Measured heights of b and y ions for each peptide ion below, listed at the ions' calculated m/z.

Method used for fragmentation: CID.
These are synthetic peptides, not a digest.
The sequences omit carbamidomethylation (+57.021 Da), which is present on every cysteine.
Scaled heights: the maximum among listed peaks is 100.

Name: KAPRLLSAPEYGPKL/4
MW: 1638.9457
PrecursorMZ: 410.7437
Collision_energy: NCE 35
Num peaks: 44
132.102 1 y1
149.100 1 b3++
151.769 1 b4+++
179.128 1 y3++
189.464 1 b5+++
200.139 1 b2
207.639 7 y4++
227.150 4 b4++
227.159 4 b6+++
256.169 1 b7+++
260.197 3 y2
289.171 42 y5++
297.192 1 b3
312.199 11 b9+++
340.234 1 b6++
353.692 1 y6++
355.213 59 b10+++
357.250 22 y3
383.750 2 b7++
402.219 22 y7++
409.568 1 b11+++
414.271 5 y4
419.269 52 b8++
428.575 45 b12+++
437.737 1 y8++
448.594 1 y12+++
453.293 1 b4
460.926 1 b13+++
467.795 20 b9++
481.253 1 y9++
503.624 5 b14+++
532.317 100 b10++
566.377 1 b5
577.334 42 y5
594.337 1 y11++
613.848 9 b11++
642.359 3 b12++
672.388 1 y12++
679.461 1 b6
706.377 2 y6
756.433 1 y14++
766.493 1 b7
803.430 1 y7
837.531 1 b8

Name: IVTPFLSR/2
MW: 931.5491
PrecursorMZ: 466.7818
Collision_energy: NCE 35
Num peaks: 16
175.119 1 y1
213.160 33 b2
262.151 1 y2
310.182 4 y5++
314.207 26 b3
360.706 45 y6++
375.235 1 y3
410.240 1 y7++
411.260 1 b4
522.303 2 y4
558.329 1 b5
619.356 57 y5
671.413 1 b6
720.404 100 y6
758.445 1 b7
819.472 2 y7

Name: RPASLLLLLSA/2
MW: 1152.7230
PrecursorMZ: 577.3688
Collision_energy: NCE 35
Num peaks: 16
177.087 2 y2
263.161 1 b5++
290.171 4 y3
376.245 4 b7++
403.255 7 y4
412.230 1 b4
432.787 45 b8++
489.329 100 b9++
516.339 7 y5
532.845 93 b10++
629.423 2 y6
638.398 4 b6
751.482 17 b7
864.567 33 b8
900.576 1 y9
977.651 29 b9

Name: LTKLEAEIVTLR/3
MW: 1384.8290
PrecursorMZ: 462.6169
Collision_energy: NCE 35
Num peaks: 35
172.121 1 b3++
175.119 3 y1
195.129 1 y3++
215.139 4 b2
228.663 1 b4++
244.663 16 y4++
288.203 13 y2
293.184 1 b5++
301.205 23 y5++
328.703 4 b6++
343.234 5 b3
365.727 1 y6++
389.251 82 y3
393.224 28 b7++
401.245 3 y7++
449.766 62 b8++
456.318 2 b4
488.319 100 y4
499.300 21 b9++
522.308 1 y9++
549.824 5 b10++
585.361 6 b5
586.356 31 y10++
601.403 25 y5
606.366 1 b11++
636.880 12 y11++
656.398 8 b6
730.446 1 y6
785.440 44 b7
801.483 1 y7
898.524 21 b8
930.525 1 y8
997.593 1 b9
1043.609 1 y9
1098.641 1 b10

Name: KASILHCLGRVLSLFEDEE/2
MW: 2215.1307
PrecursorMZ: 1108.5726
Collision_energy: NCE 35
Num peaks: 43
392.130 5 y3
400.255 1 b4
513.340 3 b5
521.173 5 y4
618.356 2 b11++
618.809 2 y10++
647.320 1 y11++
650.398 10 b6
668.241 11 y5
674.898 6 b12++
718.414 8 b13++
774.956 24 b14++
781.325 5 y6
810.429 4 b7
848.490 39 b15++
852.406 3 y14++
868.357 7 y7
908.949 2 y15++
913.011 40 b16++
923.513 10 b8
965.491 1 y16++
970.525 100 b17++
980.535 5 b9
981.441 5 y8
1009.007 6 y17++
1035.046 63 b18++
1044.525 18 y18++
1080.510 4 y9
1136.636 9 b10
1235.704 14 b11
1236.611 8 y10
1293.632 15 y11
1348.788 49 b12
1406.716 11 y12
1435.820 4 b13
1548.904 29 b14
1566.747 17 y13
1695.973 4 b15
1703.806 20 y14
1816.890 7 y15
1825.015 1 b16
1929.974 1 y16
1940.042 1 b17

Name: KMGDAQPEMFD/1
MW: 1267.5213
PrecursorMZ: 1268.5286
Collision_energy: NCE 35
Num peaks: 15
412.154 1 y3
432.191 4 b4
503.228 5 b5
541.196 1 y4
631.287 46 b6
638.249 43 y5
728.340 3 b7
766.308 4 y6
837.345 7 y7
857.382 20 b8
952.372 3 y8
988.423 43 b9
1009.393 7 y9
1135.491 100 b10
1140.434 11 y10